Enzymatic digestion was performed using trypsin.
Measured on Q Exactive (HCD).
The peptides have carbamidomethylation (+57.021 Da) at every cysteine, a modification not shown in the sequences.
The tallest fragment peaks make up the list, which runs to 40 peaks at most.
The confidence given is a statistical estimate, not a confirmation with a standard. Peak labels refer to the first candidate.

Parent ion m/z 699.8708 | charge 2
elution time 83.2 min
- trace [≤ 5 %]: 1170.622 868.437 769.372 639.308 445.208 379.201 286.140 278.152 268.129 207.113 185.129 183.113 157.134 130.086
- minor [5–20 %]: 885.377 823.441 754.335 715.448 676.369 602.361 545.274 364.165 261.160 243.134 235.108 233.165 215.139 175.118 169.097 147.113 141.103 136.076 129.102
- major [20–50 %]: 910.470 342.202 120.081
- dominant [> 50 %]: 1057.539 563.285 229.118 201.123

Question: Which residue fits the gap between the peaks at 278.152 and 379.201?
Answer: Delta = 101.049; match: threonine (T) (residue mass 101.048).

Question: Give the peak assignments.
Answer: y1 +K at 147.113; y2 +M at 278.152; y3 +T at 379.201; y5 +PS at 563.285; y6 +L at 676.369; y7 +F at 823.441; y8 +S at 910.470; y9 +F at 1057.539; y10 +I at 1170.622; b2 +DL at 229.118; b3 +I at 342.202; y1-H2O at 129.102; y1-NH3 at 130.086; y5-H2O at 545.274; a2 at 201.123; int. FS-CO at 207.113; int. IF-CO at 233.165; int. FS at 235.108; int. IF at 261.160; int. PST-H2O at 268.129; int. PST at 286.140; imm F at 120.081

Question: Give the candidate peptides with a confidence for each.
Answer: DLIFSFLPSTMK - secure

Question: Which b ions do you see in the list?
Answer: b2 and b3.

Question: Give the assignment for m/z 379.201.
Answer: m/z 379.201 corresponds to y3, i.e. the last 3 residues (TMK), charge 1+.

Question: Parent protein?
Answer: C-type lectin domain-containing protein (PSYICH_LOCUS4337, A0A9P0CH34), residues 35 to 46.

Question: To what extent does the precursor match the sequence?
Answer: Taking 699.8705 as the calculated m/z, the error equals +0.4 ppm.